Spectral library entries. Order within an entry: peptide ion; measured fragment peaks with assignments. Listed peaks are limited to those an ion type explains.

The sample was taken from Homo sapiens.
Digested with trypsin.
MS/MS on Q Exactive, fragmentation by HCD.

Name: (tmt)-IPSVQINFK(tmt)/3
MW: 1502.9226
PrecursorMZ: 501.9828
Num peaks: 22
101.071 257 immonium Q
120.081 546 immonium F
185.092 22 internal PS
228.134 58 internal VQ
230.171 999 whole tag
315.260 305 a1
343.255 804 b1
376.276 661 y1
412.220 35 internal PSVQ
440.308 44 b2
499.345 87 a3
509.329 328 b3-H2O
523.345 355 y2
527.338 692 b3
598.415 236 a4
620.360 172 y3-NH3
626.408 425 b4
637.388 420 y3
733.440 54 y4-NH3
750.472 141 y4
754.466 330 b5
861.499 35 y5-NH3
Match probability: 99%

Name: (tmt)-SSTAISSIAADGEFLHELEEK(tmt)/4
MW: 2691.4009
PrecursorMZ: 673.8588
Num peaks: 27
102.055 368 immonium E
110.072 450 immonium H
120.081 832 immonium F
230.171 408 whole tag
258.109 77 internal AAD
302.099 106 internal DGE
334.140 67 internal GEF
376.277 761 y1
505.280 120 b3
505.320 100 y2
507.277 139 y6 2+
548.326 160 a4
576.320 999 b4
634.363 220 y3
689.408 267 b5
730.378 76 y10 2+
747.449 374 y4
758.428 178 b6-H2O
776.440 149 b6
823.416 110 y12 2+
845.459 404 b7-H2O
858.936 159 y13 2+
863.472 218 b7
876.486 298 y5
993.509 72 y16-H2O 2+
1013.555 296 y6
1126.624 61 y7
Match probability: 99%